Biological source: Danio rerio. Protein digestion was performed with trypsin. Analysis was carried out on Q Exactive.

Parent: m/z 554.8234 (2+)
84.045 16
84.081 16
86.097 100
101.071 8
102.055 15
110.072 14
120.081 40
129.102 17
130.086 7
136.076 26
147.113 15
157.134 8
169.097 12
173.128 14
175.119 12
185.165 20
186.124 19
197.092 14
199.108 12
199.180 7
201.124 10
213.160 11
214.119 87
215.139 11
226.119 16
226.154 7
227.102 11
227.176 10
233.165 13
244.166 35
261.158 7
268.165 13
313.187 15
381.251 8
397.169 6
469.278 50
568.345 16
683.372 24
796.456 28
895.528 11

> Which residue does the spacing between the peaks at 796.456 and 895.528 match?
That is a gap of 99.072, so it matches valine (V) (residue mass 99.068).

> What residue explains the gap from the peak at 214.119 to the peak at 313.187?
The two peaks differ by 99.068; this matches valine (V), residue mass 99.068.

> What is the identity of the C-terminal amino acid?
The residue is lysine (K).

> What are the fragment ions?
147.113 y1 +K, 244.166 y2 +P, 469.278 y5 +PGA, 568.345 y6 +V, 683.372 y7 +D, 796.456 y8 +L, 895.528 y9 +V, 214.119 b2 +VN, 313.187 b3 +V, 129.102 y1-H2O, 130.086 y1-NH3, 226.154 y2-H2O, 197.092 b2-NH3, 186.124 a2, 169.097 int. AP, 185.165 int. VL-CO, 213.160 int. VL, 226.119 int. PGA, 84.081 imm. K-NH3, 86.097 imm. L/I

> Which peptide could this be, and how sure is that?
VNVLDVPGAPK
P(correct): 99%

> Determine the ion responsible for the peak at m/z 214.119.
The signal at m/z 214.119 is annotated b2: the first 2 residues (VN), charge 1+.

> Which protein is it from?
Titin isoform X1 (ttn.2, A0AC58GHF7), residues 14602 to 14612.

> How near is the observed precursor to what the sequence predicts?
The m/z should be 554.8217 in theory, so the error is +3.1 ppm.